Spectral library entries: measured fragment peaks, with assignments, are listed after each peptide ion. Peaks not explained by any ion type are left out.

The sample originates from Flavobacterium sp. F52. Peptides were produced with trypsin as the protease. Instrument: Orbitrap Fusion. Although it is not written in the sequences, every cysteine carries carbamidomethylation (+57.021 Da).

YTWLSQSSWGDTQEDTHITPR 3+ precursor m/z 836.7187
972.9349  100 y17 2+
748.6790  51 y19 3+
1029.4733  43 y18 2+
564.2794  43 b4
865.3907  42 y15 2+
451.1960  32 b3
685.3178  32 y12 2+
433.1850  32 b3-H2O
929.4164  30 y16 2+
1122.5110  28 y19 2+
821.8745  27 y14 2+
830.7089  25 prec-H2O 3+
778.3579  19 y13 2+
651.3115  16 b5
964.4277  12 y17-NH3 2+
373.2186  11 y3
265.1192  11 b2
536.2842  8 a4
599.2943  8 y10 2+
761.3584  8 b6-H2O
920.9041  7 y16-NH3 2+
623.3594  6 y5
633.3022  6 b5-H2O
782.3580  6 y20 3+
656.8119  6 y11 2+
546.2711  5 b4-H2O
963.9294  4 y17-H2O 2+
1020.9610  3 y18-NH3 2+
401.2173  3 int(TWL)
1173.0463  3 y20 2+
856.3802  3 y15-H2O 2+
486.2999  3 y4
848.3950  3 b7-H2O
362.7041  2 y6 2+
953.4429  2 b8
423.1999  2 a3
Estimated confidence: 99%